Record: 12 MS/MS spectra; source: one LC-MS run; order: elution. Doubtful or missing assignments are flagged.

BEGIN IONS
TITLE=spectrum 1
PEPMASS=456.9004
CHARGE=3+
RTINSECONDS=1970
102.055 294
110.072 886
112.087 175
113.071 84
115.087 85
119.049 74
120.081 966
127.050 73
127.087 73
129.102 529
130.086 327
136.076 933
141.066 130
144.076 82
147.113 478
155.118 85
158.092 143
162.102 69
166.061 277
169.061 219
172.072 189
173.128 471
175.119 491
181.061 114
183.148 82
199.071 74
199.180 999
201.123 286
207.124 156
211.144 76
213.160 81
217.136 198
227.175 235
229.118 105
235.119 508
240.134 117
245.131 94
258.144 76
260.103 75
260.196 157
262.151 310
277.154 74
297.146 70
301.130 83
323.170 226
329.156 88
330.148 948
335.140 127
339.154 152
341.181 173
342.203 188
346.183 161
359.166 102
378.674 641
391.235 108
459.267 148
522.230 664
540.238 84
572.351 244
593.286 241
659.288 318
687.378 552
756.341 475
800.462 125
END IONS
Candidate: EGSLLLPHYN(-nh3)SR (unlikely); else EGSILLPHYN(-nh3)SR (unlikely)
Precursor neutral mass: 1367.679 Da
Interpreted peaks for the leading candidate: 330.148 (y5(2+)); 136.076 (immonium Y); 110.072 (immonium H); 522.230 (y4); 378.674 (y6(2+)); 175.119 (y1); 756.341 (y6); 659.288 (y5); 262.151 (y2); 102.055 (a1); 169.061 (b2-H2O); 112.087 (immonium R-NH3); 158.092 (y1-NH3); 240.134 (internal-GSL-H2O); 359.166 (y3); 258.144 (internal-GSL)

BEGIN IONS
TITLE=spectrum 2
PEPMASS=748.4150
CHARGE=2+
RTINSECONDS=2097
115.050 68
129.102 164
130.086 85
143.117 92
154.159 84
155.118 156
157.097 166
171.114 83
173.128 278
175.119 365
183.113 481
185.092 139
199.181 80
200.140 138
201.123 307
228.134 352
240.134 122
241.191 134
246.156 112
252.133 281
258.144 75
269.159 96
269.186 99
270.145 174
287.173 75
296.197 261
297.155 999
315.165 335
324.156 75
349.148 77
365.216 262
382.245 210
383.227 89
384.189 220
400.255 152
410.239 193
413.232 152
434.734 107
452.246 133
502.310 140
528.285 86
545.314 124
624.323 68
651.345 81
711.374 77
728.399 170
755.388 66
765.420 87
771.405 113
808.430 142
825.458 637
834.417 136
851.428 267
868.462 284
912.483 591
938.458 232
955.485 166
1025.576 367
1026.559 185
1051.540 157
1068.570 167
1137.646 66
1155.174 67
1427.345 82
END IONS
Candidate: GGLSIISPPEK(carb)QAR (possible)
Precursor neutral mass: 1494.815 Da
Interpreted peaks: 297.155 (b4-H2O); 175.119 (y1); 228.134 (b3); 315.165 (b4); 868.462 (y7); 851.428 (y7-NH3); 938.458 (y8-NH3); 410.239 (b5-H2O); 1068.570 (y9); 955.485 (y8); 1051.540 (y9-NH3); 200.140 (a3); 545.314 (y4); 240.134 (internal-GLS-H2O); 771.405 (y6); 246.156 (y2); 434.734 (y7(2+)); 528.285 (y4-NH3); 324.156 (internal-PPE); 258.144 (internal-GLS); 287.173 (a4); 115.050 (b2)

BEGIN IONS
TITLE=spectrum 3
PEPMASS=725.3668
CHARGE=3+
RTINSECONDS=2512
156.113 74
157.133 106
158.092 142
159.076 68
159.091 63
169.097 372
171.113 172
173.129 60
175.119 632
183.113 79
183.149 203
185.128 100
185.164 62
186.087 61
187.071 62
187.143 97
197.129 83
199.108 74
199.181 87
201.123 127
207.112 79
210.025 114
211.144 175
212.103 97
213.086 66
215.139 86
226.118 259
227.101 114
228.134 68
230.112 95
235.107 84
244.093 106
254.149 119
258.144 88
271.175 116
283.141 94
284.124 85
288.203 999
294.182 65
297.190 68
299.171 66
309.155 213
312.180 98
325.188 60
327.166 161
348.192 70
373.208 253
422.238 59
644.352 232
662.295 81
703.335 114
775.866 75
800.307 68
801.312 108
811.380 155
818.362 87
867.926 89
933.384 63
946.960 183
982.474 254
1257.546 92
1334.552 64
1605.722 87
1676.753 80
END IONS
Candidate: LPAGTIAYLANRDDNE(cam)DLR (possible); else LPAGTIAYLANRDDNED(cam)LR (unlikely)
Precursor neutral mass: 2173.079 Da
Interpreted peaks for the leading candidate: 288.203 (y2); 175.119 (y1); 169.097 (internal-PA); 226.118 (internal-PAG); 982.474 (y17(2+)); 183.149 (a2); 946.960 (y16(2+)); 211.144 (b2); 327.166 (internal-PAGT); 811.380 (y13(2+)); 158.092 (y1-NH3); 271.175 (y2-NH3); 703.335 (y5); 157.133 (internal-IA-CO); 185.128 (internal-IA); 212.103 (internal-AGT-H2O); 187.143 (internal-TI-CO); 230.112 (internal-AGT); 1257.546 (y10-NH3); 867.926 (y14(2+)); 818.362 (y6); 215.139 (internal-TI); 235.107 (internal-AY); 197.129 (internal-TI-H2O); 207.112 (internal-AY-CO); 775.866 (y12(2+)); 348.192 (internal-IAY); 159.076 (internal-GT); 299.171 (internal-LAN); 933.384 (y7); 186.087 (internal-AN); 422.238 (b5-H2O)

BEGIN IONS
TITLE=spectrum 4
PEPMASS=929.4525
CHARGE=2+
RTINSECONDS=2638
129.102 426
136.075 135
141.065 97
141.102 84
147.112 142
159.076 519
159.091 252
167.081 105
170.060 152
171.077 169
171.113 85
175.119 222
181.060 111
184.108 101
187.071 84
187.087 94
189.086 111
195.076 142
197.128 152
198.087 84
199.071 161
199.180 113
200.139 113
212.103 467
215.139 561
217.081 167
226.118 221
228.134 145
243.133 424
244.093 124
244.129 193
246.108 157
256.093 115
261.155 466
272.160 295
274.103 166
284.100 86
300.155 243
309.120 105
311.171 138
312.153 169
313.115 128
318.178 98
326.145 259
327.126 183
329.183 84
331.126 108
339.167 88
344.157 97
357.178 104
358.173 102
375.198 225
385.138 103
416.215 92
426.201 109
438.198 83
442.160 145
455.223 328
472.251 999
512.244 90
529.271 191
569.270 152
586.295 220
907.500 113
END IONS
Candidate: (cam)-IESEGGLIETWNPNNK (unlikely); else IESEGGLIE(cam)TWNPNNK (unlikely); else IESE(cam)GGLIETWNPNNK (unlikely)
Precursor neutral mass: 1856.890 Da
Interpreted peaks for the leading candidate: 472.251 (y4); 261.155 (y2); 129.102 (y1-H2O); 455.223 (y4-NH3); 272.160 (a2); 326.145 (internal-NPN); 159.091 (immonium W); 300.155 (b2); 375.198 (y3); 586.295 (y5); 244.129 (y2-NH3); 274.103 (internal-SEG); 569.270 (y5-NH3); 228.134 (internal-GGL); 147.112 (y1); 244.093 (internal-EGG); 256.093 (internal-SEG-H2O); 331.126 (internal-SEGG); 357.178 (internal-EGGL); 358.173 (y3-NH3); 171.113 (b1)

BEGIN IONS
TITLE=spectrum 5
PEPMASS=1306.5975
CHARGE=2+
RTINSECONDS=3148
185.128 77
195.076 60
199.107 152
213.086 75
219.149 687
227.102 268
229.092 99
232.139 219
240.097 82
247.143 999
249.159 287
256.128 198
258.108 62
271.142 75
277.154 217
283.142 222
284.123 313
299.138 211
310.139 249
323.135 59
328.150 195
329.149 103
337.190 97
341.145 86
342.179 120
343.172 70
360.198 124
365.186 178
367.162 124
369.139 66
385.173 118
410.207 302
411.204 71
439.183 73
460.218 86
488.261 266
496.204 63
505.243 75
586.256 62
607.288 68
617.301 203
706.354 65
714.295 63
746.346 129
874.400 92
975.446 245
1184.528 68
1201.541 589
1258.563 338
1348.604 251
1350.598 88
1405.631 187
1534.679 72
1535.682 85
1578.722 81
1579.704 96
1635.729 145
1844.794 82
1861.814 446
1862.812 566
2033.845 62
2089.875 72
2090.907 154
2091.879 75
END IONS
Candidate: VFYLGGNPETE(cam)FPETQEEQQGR (likely)
Precursor neutral mass: 2611.180 Da
Interpreted peaks: 247.143 (b2); 219.149 (a2); 1201.541 (y10); 1862.812 (y15 M+1); 1861.814 (y15); 410.207 (b3); 249.159 (internal-YL-CO); 227.102 (internal-PE); 488.261 (y4); 1348.604 (y11); 310.139 (internal-PET-H2O); 975.446 (y8); 232.139 (y2); 277.154 (internal-YL); 617.301 (y5); 328.150 (internal-PET); 199.107 (internal-PE-CO); 1635.729 (y13); 746.346 (y6); 360.198 (y3); 342.179 (internal-LGGN); 229.092 (internal-GGN); 874.400 (y7); 341.145 (internal-NPE); 1535.682 (y12 M+1); 240.097 (internal-QE-H2O); 1844.794 (y15-NH3); 1534.679 (y12); 2089.875 (y18); 343.172 (y3-NH3); 1184.528 (y10-NH3); 714.295 (internal-PETQEE); 258.108 (internal-QE); 323.135 (internal-NPE-H2O)

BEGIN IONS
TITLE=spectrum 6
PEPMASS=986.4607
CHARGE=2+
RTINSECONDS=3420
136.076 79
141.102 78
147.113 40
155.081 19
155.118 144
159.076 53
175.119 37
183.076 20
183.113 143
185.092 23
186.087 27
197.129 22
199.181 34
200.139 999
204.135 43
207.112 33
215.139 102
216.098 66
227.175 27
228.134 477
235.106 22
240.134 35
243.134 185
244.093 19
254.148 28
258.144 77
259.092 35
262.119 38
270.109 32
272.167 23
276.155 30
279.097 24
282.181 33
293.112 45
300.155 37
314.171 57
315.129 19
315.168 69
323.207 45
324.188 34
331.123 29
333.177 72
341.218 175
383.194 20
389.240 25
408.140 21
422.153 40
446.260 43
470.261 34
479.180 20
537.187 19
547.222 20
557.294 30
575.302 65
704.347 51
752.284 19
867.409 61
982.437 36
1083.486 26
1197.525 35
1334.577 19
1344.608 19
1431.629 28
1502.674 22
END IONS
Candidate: NILEASFNTDYEEIE(cam)K (possible); else NILEASFNTDYEEIEK(cam) (unlikely); else NILEASFNTDYEE(cam)IEK (unlikely)
Precursor neutral mass: 1970.907 Da
Interpreted peaks for the leading candidate: 200.139 (a2); 228.134 (b2); 243.134 (internal-LE); 341.218 (b3); 215.139 (internal-LE-CO); 136.076 (immonium Y); 333.177 (y2); 315.168 (y2-H2O); 216.098 (internal-NT); 575.302 (y4); 867.409 (y6); 314.171 (internal-LEA); 159.076 (internal-AS); 704.347 (y5); 293.112 (internal-YE); 323.207 (b3-H2O); 446.260 (y3); 147.113 (y1); 422.153 (internal-YEE); 262.119 (internal-FN); 300.155 (internal-IE(cam)); 982.437 (y7); 259.092 (internal-EE); 1197.525 (y9); 199.181 (internal-IL-CO); 470.261 (b4); 324.188 (b3-NH3); 207.112 (internal-SF-CO); 557.294 (y4-H2O); 331.123 (internal-NTD); 1431.629 (y11); 227.175 (internal-IL); 1083.486 (y8); 279.097 (internal-DY); 235.106 (internal-SF); 1502.674 (y12); 408.140 (internal-DYE); 1344.608 (y10)

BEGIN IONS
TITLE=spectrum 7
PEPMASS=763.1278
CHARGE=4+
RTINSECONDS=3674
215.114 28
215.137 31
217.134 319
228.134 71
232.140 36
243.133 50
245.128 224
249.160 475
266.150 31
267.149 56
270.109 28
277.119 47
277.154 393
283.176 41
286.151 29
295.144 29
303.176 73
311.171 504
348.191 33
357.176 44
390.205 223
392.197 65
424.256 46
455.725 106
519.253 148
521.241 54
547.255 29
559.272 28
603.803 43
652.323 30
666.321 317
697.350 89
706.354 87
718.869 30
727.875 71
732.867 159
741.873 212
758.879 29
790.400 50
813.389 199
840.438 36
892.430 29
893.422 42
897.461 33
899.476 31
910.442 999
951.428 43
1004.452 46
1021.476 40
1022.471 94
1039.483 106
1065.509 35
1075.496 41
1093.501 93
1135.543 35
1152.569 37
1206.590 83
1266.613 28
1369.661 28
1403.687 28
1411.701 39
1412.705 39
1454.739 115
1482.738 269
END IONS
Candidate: LYIAAFH(cam)MPPSSGSAPVNLEPFFESAGR (unlikely); else LYIAAFHM(cam)PPSSGSAPVNLEPFFESAGR (unlikely)
Precursor neutral mass: 3048.482 Da
Interpreted peaks for the leading candidate: 910.442 (y8); 311.171 (internal-PVN); 249.160 (a2); 277.154 (b2); 217.134 (internal-PF-CO); 666.321 (y6); 245.128 (internal-PF); 390.205 (y4); 813.389 (y7); 519.253 (y5); 1039.483 (y9); 455.725 (y8(2+)); 303.176 (y3); 228.134 (internal-NL); 392.197 (internal-PFF); 267.149 (internal-FF-CO); 521.241 (internal-EPFF); 243.133 (internal-LE); 277.119 (internal-FE); 424.256 (internal-PVNL); 357.176 (internal-NLE); 893.422 (y8-NH3); 1021.476 (y9-H2O); 1152.569 (y10); 232.140 (y2); 1135.543 (y10-NH3); 348.191 (internal-YIA); 215.137 (internal-LE-CO); 295.144 (internal-FF); 286.151 (y3-NH3); 1266.613 (y11); 215.114 (y2-NH3)

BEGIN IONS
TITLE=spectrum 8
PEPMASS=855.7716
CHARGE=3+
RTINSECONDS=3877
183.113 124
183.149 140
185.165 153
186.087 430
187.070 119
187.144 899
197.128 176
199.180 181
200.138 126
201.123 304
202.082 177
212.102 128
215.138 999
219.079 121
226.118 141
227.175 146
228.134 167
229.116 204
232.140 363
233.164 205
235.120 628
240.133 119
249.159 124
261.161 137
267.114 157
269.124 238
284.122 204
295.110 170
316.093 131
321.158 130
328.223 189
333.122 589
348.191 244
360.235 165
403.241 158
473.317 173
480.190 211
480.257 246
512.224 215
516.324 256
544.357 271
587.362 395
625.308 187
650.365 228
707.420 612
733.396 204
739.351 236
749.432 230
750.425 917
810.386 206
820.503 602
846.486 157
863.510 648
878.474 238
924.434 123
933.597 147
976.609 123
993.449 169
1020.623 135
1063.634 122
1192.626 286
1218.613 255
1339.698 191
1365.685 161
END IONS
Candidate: NAM(ox)FVPHYNLNANSIIYALK(carb)GR (possible); else NAM(ox)FVPHYNLNANSILYALK(carb)GR (possible)
Precursor neutral mass: 2564.293 Da
Interpreted peaks for the leading candidate: 750.425 (y6); 863.510 (y7); 333.122 (b3); 186.087 (b2); 587.362 (y5); 232.140 (y2); 516.324 (y4); 348.191 (internal-IYA); 269.124 (b3-CH4SO); 739.351 (internal-PHYNLN); 512.224 (internal-PHYN); 480.190 (b4); 733.396 (y6-NH3); 625.308 (internal-PHYNL); 403.241 (y3); 846.486 (y7-NH3); 316.093 (b3-NH3); 1063.634 (y9)

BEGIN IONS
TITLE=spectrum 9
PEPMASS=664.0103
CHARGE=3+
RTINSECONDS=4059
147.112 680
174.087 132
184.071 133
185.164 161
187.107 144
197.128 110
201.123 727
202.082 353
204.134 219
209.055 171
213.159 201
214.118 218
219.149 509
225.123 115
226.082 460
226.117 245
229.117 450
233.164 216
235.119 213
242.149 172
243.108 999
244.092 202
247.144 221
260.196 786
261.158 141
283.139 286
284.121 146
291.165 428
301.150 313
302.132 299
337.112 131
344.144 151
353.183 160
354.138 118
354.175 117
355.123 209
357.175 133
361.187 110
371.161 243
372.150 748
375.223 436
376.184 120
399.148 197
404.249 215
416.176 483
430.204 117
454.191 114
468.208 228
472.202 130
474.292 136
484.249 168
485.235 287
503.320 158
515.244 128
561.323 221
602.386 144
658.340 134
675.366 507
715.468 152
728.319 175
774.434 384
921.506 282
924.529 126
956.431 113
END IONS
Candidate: NQQ(deam)LQDLDLFVNSVDLK (probable); else N(deam)QQLQDLDLFVNSVDLK (unlikely); else NQ(deam)QLQDLDLFVNSVDLK (unlikely)
Monoisotopic mass: 1989.0055 Da; Precursor neutral mass: 1989.009 Da
Interpreted peaks for the leading candidate: 243.108 (b2); 260.196 (y2); 372.150 (b3); 201.123 (internal-DL-CO); 147.112 (y1); 219.149 (internal-FV-CO); 675.366 (y6); 416.176 (internal-NSVD); 226.082 (b2-NH3); 229.117 (internal-DL); 375.223 (y3); 774.434 (y7); 202.082 (internal-NS); 301.150 (internal-VNS); 302.132 (internal-SVD); 485.235 (b4); 283.139 (internal-VNS-H2O); 921.506 (y8); 468.208 (b4-NH3); 247.144 (internal-FV); 561.323 (y5); 214.118 (internal-VN); 233.164 (internal-LF-CO); 355.123 (b3-NH3); 244.092 (internal-QD); 728.319 (b6); 242.149 (internal-LQ); 344.144 (internal-DLD); 187.107 (internal-SV); 261.158 (internal-LF); 474.292 (y4); 184.071 (internal-NS-H2O); 357.175 (internal-LQD); 174.087 (internal-NS-CO); 472.202 (internal-QDLD); 376.184 (internal-DLF); 354.138 (b3-H2O); 956.431 (b8); 361.187 (internal-FVN)

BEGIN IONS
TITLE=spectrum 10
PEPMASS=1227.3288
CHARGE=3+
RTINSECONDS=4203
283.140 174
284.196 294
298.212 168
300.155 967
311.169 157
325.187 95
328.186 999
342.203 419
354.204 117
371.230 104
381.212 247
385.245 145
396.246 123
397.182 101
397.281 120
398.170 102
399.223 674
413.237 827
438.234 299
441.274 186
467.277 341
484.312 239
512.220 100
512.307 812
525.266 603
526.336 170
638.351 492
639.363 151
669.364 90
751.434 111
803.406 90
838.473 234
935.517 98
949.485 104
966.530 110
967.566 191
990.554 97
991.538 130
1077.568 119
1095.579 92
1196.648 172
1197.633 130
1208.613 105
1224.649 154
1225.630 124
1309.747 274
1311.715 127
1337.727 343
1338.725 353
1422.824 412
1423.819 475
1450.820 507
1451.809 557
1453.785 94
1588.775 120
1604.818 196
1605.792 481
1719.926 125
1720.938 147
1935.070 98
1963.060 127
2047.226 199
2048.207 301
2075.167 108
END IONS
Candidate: VLDLAIPVNRPGQIQSFLLPGN(deam)QNQQSILSGFSK (unlikely); else VLDLAIPVNRPGQIQSFLLPGNQ(deam)NQQSILSGFSK (unlikely); else VLDLAIPVNRPGQIQSFLLPGNQNQ(deam)QSILSGFSK (unlikely); else VLDLAIPVNRPGQIQSFLLPGNQN(deam)QQSILSGFSK (unlikely)
Precursor neutral mass: 3678.965 Da
Interpreted peaks for the leading candidate: 328.186 (b3); 300.155 (internal-DLA); 413.237 (internal-LDLA); 512.307 (b5); 525.266 (y5); 638.351 (y6); 1605.792 (y15); 342.203 (internal-LDL); 438.234 (y4); 381.212 (y3); 484.312 (a5); 838.473 (y8); 441.274 (b4); 283.140 (internal-PGQ); 298.212 (internal-LAI); 311.169 (y6-NH3(2+)); 1588.775 (y15-NH3); 1077.568 (y10-NH3); 751.434 (y7); 966.530 (y9); 2075.167 (b19); 1208.613 (y11); 949.485 (y9-NH3); 371.230 (internal-ILSG); 803.406 (y15(2+))

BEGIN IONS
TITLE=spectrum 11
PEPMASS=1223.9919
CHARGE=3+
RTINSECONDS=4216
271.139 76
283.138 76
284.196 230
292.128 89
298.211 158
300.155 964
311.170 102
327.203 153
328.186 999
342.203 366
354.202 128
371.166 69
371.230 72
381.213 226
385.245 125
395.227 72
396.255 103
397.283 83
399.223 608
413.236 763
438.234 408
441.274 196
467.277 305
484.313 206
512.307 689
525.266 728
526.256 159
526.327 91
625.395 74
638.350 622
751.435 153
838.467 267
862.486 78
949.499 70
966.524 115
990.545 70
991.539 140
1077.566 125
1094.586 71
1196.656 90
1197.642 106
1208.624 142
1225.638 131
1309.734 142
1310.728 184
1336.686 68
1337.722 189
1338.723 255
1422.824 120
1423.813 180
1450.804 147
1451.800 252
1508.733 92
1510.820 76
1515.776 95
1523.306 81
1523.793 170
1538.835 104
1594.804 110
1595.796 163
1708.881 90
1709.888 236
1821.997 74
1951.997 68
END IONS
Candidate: VLDLAIPVNRPGQIQSFLLSGN(deam)QNQQSILSGFSK (possible); else VLDLAIPVN(deam)RPGQIQSFLLSGNQNQQSILSGFSK (unlikely); else VLDLAIPVNRPGQIQ(deam)SFLLSGNQNQQSILSGFSK (unlikely); else VLDLAIPVNRPGQ(deam)IQSFLLSGNQNQQSILSGFSK (unlikely)
Precursor neutral mass: 3668.954 Da
Interpreted peaks for the leading candidate: 328.186 (b3); 300.155 (internal-DLA); 413.236 (internal-LDLA); 525.266 (y5); 512.307 (b5); 638.350 (y6); 438.234 (y4); 342.203 (internal-LDL); 838.467 (y8); 381.213 (y3); 484.313 (a5); 441.274 (b4); 298.211 (internal-LAI); 751.435 (y7); 1208.624 (y11); 1077.566 (y10-NH3); 966.524 (y9); 311.170 (internal-PVN); 1508.733 (y14); 292.128 (internal-SGF); 1523.306 (y28(2+)); 283.138 (internal-PGQ); 625.395 (b6); 371.230 (internal-LLSG); 1094.586 (y10); 949.499 (y9-NH3); 371.166 (internal-QNQ); 1336.686 (y12)

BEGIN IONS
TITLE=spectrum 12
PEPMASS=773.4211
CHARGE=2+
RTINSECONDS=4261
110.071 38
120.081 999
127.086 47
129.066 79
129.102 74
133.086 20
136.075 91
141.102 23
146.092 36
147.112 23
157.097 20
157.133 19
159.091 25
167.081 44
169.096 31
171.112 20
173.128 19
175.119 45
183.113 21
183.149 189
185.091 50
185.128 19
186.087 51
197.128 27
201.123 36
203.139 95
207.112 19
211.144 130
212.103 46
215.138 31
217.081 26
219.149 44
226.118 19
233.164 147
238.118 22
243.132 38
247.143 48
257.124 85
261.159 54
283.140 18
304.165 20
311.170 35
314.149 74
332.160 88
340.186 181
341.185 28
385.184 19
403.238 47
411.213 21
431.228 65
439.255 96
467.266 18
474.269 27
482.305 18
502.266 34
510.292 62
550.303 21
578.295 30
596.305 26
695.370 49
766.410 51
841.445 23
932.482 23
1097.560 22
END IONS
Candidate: AGQPIEVAPSFVFLA (probable)
Monoisotopic mass: 1544.8239 Da; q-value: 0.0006; Precursor neutral mass: 1544.828 Da; Termini: one end was not made by the enzyme
Interpreted peaks: 120.081 (immonium F); 340.186 (internal-PIE); 439.255 (internal-PIEV); 203.139 (y2); 332.160 (internal-PSF); 257.124 (b3); 129.066 (b2); 314.149 (internal-PSF-H2O); 431.228 (internal-PSFV); 510.292 (internal-PIEVA); 766.410 (b8); 695.370 (b7); 578.295 (b6-H2O); 596.305 (b6); 932.482 (b10-H2O); 1097.560 (b11); 185.128 (y2-H2O); 283.140 (internal-GQP)

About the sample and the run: The digestion used trypsin. How were the ions fragmented? By HCD.